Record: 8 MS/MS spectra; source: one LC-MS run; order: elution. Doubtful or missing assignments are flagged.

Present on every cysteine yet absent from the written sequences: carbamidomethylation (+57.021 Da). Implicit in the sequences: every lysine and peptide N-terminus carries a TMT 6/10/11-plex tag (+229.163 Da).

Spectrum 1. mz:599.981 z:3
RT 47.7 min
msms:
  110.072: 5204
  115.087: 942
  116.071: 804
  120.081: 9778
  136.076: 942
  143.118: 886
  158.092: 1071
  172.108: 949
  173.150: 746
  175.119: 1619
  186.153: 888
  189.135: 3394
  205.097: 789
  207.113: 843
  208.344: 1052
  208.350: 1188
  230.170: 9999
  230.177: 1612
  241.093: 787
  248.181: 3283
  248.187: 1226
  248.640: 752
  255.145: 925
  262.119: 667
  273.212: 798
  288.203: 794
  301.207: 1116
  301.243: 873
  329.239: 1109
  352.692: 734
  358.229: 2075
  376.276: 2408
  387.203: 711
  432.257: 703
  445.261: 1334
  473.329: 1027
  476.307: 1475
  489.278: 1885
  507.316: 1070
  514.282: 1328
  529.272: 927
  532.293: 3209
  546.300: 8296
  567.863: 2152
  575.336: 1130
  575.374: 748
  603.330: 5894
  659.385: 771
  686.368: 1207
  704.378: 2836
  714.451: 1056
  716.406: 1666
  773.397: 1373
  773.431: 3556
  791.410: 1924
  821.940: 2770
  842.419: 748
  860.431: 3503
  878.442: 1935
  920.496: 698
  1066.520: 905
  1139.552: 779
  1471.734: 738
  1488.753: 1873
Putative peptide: QSSATSSFGGLGGGSVR(me)
Match probability: 0.90
Fragment assignments: 120.081 is immonium F, 172.108 is y1-17, 189.135 is y1, 205.097 is int(FG), 230.170 is tag ion, 262.119 is int(FGG), 288.203 is y2, 358.229 is b1, 432.257 is y4, 445.261 is b2, 489.278 is y5, 514.282 is b3-18, 529.272 is y6-17, 532.293 is b3, 546.300 is y6, 575.336 is a4, 603.330 is b4, 659.385 is y7, 686.368 is b5-18, 704.378 is b5, 716.406 is y8, 773.397 is b6-18, 773.431 is y9, 791.410 is b6, 860.431 is b7-18, 878.442 is b7, 920.496 is y10, 1139.552 is b10

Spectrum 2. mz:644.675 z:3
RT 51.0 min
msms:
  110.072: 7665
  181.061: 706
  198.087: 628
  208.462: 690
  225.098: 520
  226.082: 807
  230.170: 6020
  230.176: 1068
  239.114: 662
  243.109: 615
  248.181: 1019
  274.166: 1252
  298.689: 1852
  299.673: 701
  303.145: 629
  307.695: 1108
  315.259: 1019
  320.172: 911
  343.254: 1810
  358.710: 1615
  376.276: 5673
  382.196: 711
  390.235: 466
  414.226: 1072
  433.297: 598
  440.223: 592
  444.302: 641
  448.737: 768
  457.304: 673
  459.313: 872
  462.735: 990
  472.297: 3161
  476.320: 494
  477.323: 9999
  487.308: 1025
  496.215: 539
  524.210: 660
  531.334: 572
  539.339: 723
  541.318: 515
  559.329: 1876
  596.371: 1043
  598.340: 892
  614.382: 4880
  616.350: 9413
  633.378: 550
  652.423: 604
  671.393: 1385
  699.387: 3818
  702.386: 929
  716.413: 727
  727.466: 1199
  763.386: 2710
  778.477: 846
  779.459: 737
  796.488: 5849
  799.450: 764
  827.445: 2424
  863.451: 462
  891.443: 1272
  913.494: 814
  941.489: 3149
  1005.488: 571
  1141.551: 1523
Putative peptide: LESGM(ox)QNMS(-h2o)IHTK
Match probability: 0.90
Fragment assignments: 110.072 is immonium H, 230.170 is tag ion, 239.114 is int(HT), 243.109 is int(QN), 298.689 is y3-18^2, 307.695 is y3^2, 315.259 is a1, 320.172 is int(S(-h2o)IH), 343.254 is b1, 376.276 is y1, 390.235 is y5-17^2, 444.302 is a2, 459.313 is y2-18, 472.297 is b2, 477.323 is y2, 531.334 is a3, 541.318 is b3-18, 559.329 is b3, 596.371 is y3-18, 598.340 is b4-18, 614.382 is y3, 616.350 is b4, 699.387 is b5-64, 727.466 is y4, 763.386 is b5, 778.477 is y5-18, 779.459 is y5-17, 796.488 is y5, 827.445 is b6-64, 863.451 is a6, 891.443 is b6, 941.489 is b7-64, 1005.488 is b7, 1141.551 is b9-64

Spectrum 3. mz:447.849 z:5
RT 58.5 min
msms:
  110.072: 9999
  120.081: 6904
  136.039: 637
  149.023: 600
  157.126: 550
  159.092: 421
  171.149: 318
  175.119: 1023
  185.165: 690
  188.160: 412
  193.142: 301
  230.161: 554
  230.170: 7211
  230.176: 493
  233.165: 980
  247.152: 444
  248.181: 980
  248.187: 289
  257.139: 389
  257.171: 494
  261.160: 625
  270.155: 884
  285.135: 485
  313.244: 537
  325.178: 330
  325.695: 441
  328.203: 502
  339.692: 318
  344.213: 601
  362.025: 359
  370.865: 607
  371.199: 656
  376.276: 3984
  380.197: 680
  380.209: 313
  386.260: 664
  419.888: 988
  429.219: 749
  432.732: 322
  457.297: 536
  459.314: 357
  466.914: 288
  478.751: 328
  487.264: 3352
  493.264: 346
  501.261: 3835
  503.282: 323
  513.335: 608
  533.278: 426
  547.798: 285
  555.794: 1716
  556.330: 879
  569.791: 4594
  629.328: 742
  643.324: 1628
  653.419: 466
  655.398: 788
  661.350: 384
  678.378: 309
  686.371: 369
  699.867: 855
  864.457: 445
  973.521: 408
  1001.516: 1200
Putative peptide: YREWHHFLVVNM(ox)K selected as M+2
Match probability: 0.95
Fragment assignments: 110.072 is immonium H, 120.081 is immonium F, 159.092 is immonium W, 230.170 is tag ion, 233.165 is int(FL-28), 257.139 is int(HF-28), 261.160 is int(FL), 285.135 is int(HF), 339.692 is b3^2, 376.276 is y1, 380.197 is b6^3, 429.219 is b7^3, 432.732 is b4^2, 459.314 is y2-64, 466.914 is b8^3, 501.261 is b5^2, 569.791 is b6^2, 643.324 is b7^2, 661.350 is b3-17, 678.378 is b3, 699.867 is b8^2, 864.457 is b4, 973.521 is a5, 1001.516 is b5

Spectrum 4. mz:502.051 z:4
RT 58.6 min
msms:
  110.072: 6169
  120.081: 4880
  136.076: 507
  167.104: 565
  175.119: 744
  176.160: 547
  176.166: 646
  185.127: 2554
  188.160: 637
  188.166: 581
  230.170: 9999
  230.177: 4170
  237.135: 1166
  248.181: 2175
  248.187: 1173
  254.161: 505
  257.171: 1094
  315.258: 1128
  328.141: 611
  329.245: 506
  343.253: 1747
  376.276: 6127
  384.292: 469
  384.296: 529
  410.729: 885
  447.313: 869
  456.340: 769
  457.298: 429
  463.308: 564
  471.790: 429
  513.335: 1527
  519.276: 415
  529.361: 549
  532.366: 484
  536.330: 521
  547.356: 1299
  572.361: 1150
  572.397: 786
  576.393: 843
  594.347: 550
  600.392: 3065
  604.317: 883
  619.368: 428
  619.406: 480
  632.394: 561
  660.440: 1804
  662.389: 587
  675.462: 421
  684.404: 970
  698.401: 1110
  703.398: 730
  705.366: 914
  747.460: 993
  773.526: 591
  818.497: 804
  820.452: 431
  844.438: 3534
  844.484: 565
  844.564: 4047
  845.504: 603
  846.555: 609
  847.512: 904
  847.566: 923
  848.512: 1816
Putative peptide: LTGVFAPRPS(-h2o)TGPHK
Match probability: 0.80
Next best: LTGVFAPRPST(-h2o)GPHK (0.05)
Too few site-determining ions to place the modification firmly.
Fragment assignments for the first candidate: 110.072 is immonium H, 120.081 is immonium F, 230.170 is tag ion, 257.171 is y2^2, 315.258 is a1, 343.253 is b1, 376.276 is y1, 410.729 is y6-17^2, 513.335 is y2, 536.330 is b8^2, 572.397 is a4, 594.347 is y9^2, 600.392 is b4, 619.368 is b10^2, 698.401 is b12^2, 703.398 is y11^2, 747.460 is b5, 818.497 is b6, 820.452 is y6-17

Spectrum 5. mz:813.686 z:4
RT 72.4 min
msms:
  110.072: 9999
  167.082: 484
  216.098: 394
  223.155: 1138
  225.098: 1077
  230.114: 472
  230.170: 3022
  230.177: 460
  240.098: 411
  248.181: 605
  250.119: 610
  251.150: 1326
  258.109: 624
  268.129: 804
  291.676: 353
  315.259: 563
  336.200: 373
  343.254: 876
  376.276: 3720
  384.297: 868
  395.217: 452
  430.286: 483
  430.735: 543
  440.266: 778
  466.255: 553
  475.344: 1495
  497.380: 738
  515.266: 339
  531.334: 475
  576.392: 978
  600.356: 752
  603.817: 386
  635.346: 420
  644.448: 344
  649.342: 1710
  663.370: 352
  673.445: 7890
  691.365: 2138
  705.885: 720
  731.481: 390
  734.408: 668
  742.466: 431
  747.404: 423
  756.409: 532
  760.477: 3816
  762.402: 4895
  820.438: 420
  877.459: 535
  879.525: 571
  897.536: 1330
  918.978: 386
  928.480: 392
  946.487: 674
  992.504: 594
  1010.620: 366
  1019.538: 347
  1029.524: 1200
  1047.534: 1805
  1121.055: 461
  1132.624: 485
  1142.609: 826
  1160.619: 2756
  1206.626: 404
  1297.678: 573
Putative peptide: ISTCAPSTLHITQNTEQELHSPTVK selected as M+1
Match probability: 0.99
Fragment assignments: 110.072 is immonium H, 216.098 is int(NT), 223.155 is int(LH-28), 225.098 is int(HS), 230.114 is int(TQ), 230.170 is tag ion, 240.098 is int(EQ-18), 251.150 is int(LH), 258.109 is int(EQ), 315.259 is a1, 343.254 is b1, 376.276 is y1, 430.286 is b2, 440.266 is y6-18^2, 466.255 is y10^3, 475.344 is y2, 531.334 is b3, 576.392 is y3, 649.342 is b10^2, 663.370 is a4, 673.445 is y4, 691.365 is b4, 705.885 is b11^2, 734.408 is a5, 742.466 is y5-18, 747.404 is b12-18^2, 756.409 is b12^2, 760.477 is y5, 762.402 is b5, 820.438 is b13^2, 877.459 is b14^2, 879.525 is y6-18, 897.536 is y6, 918.978 is b15-18^2, 928.480 is b7-18, 946.487 is b7, 992.504 is b16^2, 1010.620 is y7, 1019.538 is a8, 1029.524 is b8-18, 1047.534 is b8, 1121.055 is b18^2, 1132.624 is a9, 1142.609 is b9-18, 1160.619 is b9, 1297.678 is b10

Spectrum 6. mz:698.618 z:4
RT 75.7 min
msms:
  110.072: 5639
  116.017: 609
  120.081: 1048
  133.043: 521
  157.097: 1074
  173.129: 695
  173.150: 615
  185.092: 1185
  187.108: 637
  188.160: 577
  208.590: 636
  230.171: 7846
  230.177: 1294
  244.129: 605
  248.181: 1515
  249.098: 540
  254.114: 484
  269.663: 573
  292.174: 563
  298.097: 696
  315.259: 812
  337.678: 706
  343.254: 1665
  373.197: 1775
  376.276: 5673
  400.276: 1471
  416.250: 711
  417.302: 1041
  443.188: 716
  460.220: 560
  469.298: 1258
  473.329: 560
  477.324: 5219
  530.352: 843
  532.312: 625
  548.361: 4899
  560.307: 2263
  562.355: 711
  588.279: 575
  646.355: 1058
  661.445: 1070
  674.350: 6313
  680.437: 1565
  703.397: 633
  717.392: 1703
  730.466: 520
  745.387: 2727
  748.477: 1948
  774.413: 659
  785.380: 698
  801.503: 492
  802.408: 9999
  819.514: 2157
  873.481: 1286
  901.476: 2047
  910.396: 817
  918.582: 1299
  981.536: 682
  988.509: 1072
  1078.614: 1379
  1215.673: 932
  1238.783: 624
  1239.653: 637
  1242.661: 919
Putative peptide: LGCNAGVSPSFQQHCVASLATK selected as M+1
Match probability: 0.99
Fragment assignments: 110.072 is immonium H, 120.081 is immonium F, 133.043 is immonium C(cam), 157.097 is int(GV), 185.092 is int(SP), 187.108 is int(VS), 230.171 is tag ion, 244.129 is int(GVS), 298.097 is int(HC), 315.259 is a1, 343.254 is b1, 376.276 is y1, 400.276 is b2, 460.220 is int(PSFQ), 477.324 is y2, 530.352 is y3-18, 532.312 is a3, 548.361 is y3, 560.307 is b3, 588.279 is int(PSFQQ), 646.355 is a4, 661.445 is y4, 674.350 is b4, 717.392 is a5, 730.466 is y5-18, 745.387 is b5, 748.477 is y5, 774.413 is a6, 785.380 is b6-17, 801.503 is y6-18, 802.408 is b6, 819.514 is y6, 873.481 is a7, 901.476 is b7, 918.582 is y7, 988.509 is b8, 1078.614 is y8, 1215.673 is y9

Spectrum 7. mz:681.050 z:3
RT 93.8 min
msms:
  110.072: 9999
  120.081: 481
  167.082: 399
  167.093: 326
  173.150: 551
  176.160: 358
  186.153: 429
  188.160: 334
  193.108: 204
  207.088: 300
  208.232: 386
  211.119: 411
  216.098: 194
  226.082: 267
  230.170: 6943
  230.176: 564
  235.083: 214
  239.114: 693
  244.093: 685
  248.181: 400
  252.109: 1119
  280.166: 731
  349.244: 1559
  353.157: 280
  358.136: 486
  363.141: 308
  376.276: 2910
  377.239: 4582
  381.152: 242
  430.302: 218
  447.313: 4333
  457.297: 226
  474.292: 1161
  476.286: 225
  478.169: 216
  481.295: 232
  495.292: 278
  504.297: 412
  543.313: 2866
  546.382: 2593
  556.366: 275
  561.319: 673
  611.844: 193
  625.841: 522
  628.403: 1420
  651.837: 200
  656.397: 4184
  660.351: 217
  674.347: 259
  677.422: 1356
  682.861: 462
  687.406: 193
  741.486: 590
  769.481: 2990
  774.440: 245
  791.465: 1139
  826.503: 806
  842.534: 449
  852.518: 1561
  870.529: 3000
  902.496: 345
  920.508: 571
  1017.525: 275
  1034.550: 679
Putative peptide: FPS(-h2o)LLTHNENMVAK
Match probability: 0.90
Fragment assignments: 110.072 is immonium H, 120.081 is immonium F, 167.082 is int(PS(-h2o)), 211.119 is int(TH-28), 216.098 is int(NE-28), 226.082 is int(NE-18), 230.170 is tag ion, 239.114 is int(TH), 244.093 is int(NE), 252.109 is int(HN), 280.166 is int(PS(-h2o)L), 349.244 is a1, 353.157 is int(THN), 358.136 is int(NEN), 363.141 is int(HNE-18), 376.276 is y1, 377.239 is b1, 381.152 is int(HNE), 447.313 is y2, 474.292 is b2, 495.292 is b7-18^2, 504.297 is b7^2, 543.313 is b3, 546.382 is y3, 561.319 is b8^2, 625.841 is b9^2, 628.403 is a4, 656.397 is b4, 674.347 is b10-17^2, 677.422 is y4, 682.861 is b10^2, 741.486 is a5, 769.481 is b5, 774.440 is y5-17, 791.465 is y5, 842.534 is a6, 852.518 is b6-18, 870.529 is b6, 902.496 is y6-18, 920.508 is y6, 1017.525 is y7-17, 1034.550 is y7

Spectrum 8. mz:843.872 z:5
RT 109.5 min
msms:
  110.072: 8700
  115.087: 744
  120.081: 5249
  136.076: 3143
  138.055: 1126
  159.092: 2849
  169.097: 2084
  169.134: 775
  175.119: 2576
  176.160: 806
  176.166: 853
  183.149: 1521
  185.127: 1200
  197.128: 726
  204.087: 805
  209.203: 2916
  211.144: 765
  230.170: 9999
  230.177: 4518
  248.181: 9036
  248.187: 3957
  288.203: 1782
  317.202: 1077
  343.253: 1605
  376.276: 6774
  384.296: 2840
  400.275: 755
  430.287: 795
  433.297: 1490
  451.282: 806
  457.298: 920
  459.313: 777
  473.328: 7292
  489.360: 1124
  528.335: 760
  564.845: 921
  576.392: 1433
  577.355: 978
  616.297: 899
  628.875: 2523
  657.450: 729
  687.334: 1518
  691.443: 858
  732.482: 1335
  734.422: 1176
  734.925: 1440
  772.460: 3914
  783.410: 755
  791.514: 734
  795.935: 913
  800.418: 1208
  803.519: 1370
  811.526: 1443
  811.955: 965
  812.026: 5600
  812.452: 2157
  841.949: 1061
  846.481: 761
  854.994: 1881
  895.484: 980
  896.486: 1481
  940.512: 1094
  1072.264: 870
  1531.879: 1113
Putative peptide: RPLHPALNQPGGLQPLSFQNPVYHLNNPIPAMPK selected as M+1
Match probability: 0.90
Fragment assignments: 110.072 is immonium H, 120.081 is immonium F, 136.076 is immonium Y, 230.170 is tag ion, 376.276 is y1, 451.282 is b6^2, 473.328 is y2, 564.845 is b8^2, 628.875 is b9^2, 734.422 is b12^2, 734.925 is b12^2 M+1, 772.460 is y5, 812.452 is y12^2, 846.481 is b14-17^2, 854.994 is b14^2

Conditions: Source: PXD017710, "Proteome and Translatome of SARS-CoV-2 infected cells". Sample species: Homo sapiens. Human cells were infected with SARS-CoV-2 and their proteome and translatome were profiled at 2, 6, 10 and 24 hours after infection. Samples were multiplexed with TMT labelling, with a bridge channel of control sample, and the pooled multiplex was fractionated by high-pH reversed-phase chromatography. Sample conditions: run type: fraction series; material: cells; fraction: 8. Protease: trypsin. Fragmentation was carried out by HCD, with Q Exactive HF as the instrument.